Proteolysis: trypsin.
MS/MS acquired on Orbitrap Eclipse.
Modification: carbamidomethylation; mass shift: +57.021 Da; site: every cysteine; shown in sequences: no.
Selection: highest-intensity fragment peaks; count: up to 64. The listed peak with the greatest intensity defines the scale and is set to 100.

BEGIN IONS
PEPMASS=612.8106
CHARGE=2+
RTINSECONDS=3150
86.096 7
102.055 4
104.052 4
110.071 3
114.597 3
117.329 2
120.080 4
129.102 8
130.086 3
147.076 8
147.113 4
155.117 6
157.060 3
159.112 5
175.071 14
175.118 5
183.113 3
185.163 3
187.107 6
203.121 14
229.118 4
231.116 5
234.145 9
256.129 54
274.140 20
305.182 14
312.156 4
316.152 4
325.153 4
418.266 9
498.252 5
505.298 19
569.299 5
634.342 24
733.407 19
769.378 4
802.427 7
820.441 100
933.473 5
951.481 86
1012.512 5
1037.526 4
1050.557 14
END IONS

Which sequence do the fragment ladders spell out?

The precursor appears at m/z 612.8106 with charge 2+; its neutral mass is 1223.607 Da.

y series, read from the C-terminus, beginning at water plus a proton (19.018):
y1 147.113: +128.095 = K
y2 234.145: +87.032 = S
y3 305.182: +71.037 = A
y4 418.266: +113.084 = L/I
y5 505.298: +87.032 = S
y6 634.342: +129.044 = E
y7 733.407: +99.065 = V
y8 820.441: +87.034 = S
y9 951.481: +131.040 = M
y10 1050.557: +99.076 = V
Interval from the last y ion to the full peptide (MH+): 174.06 = a mass that would fit S + S

Stepping through the b ions from the N-terminus, beginning from a proton (1.007):
b2 175.071: +174.064 = a mass that would fit S + S
b3 274.140: +99.069 = V

From these steps alone: [gap 174.064]VMSVESLASK. Each L may be isoleucine.

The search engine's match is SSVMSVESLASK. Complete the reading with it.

- SS: calculated 174.064, observed 174.064
The whole peptide comes to 1223.607 Da, against 1223.607 measured.

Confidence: very strong
Fragment annotation:
m/z 86.096: immonium L/I
m/z 102.055: immonium E
m/z 104.052: immonium M
m/z 129.102: y1-H2O
m/z 130.086: y1-NH3
m/z 147.076: a2
m/z 147.113: y1
m/z 157.060: b2-H2O
m/z 159.112: internal SV-CO
m/z 175.071: b2
m/z 187.107: internal SV
m/z 203.121: internal VM-CO
m/z 229.118: internal VE
m/z 231.116: internal VM
m/z 234.145: y2
m/z 256.129: b3-H2O
m/z 274.140: b3
m/z 305.182: y3
m/z 316.152: internal SVE
m/z 418.266: y4
m/z 505.298: y5
m/z 569.299: y11(2+)
m/z 634.342: y6
m/z 733.407: y7
m/z 802.427: y8-H2O
m/z 820.441: y8
m/z 933.473: y9-H2O
m/z 951.481: y9
m/z 1050.557: y10